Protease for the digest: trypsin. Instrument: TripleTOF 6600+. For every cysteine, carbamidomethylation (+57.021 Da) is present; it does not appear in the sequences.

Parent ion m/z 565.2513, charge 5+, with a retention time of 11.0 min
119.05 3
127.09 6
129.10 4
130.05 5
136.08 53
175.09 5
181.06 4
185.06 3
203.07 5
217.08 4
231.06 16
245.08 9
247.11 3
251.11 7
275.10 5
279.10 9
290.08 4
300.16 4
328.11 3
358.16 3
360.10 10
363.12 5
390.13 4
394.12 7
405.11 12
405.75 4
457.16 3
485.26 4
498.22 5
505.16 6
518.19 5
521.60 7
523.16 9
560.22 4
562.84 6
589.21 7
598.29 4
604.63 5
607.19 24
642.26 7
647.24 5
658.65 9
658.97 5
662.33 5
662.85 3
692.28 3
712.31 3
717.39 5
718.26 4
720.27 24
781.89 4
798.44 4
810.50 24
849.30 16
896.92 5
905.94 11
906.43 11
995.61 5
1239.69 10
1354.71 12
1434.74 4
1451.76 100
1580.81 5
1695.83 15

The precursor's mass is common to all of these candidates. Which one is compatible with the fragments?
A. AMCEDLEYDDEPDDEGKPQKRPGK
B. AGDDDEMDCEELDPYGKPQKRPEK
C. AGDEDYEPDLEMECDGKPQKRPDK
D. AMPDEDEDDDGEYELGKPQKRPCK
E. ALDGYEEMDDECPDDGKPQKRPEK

Answer: A (AMCEDLEYDDEPDDEGKPQKRPGK). Matches (b and y ions) = 15 for A, 0 for B, 0 for C, 0 for D and 1 for E.

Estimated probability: 0.99
Annotated peaks:
129.10,y(1)-H2O
136.08,immonium Y
175.09,a(2)
203.07,int DD-CO
217.08,int ED-CO
231.06,int DD
245.08,int ED
251.11,int YD-CO
279.10,int YD
290.08,int CE
328.11,int PDD
363.12,b(3)
394.12,int YDD
405.11,int CED
405.75,y(7)^2+
562.84,y(10)^2+
607.19,b(5)
658.65,y(17)^3+
692.28,a(6)
717.39,y(13)-H2O^2+
720.27,b(6)
781.89,y(14)-H2O^2+
810.50,y(7)
849.30,b(7)
896.92,y(16)-H2O^2+
905.94,y(16)^2+
995.61,y(9)
1239.69,y(11)
1354.71,y(12)
1434.74,y(13)-NH3
1451.76,y(13)
1580.81,y(14)
1695.83,y(15)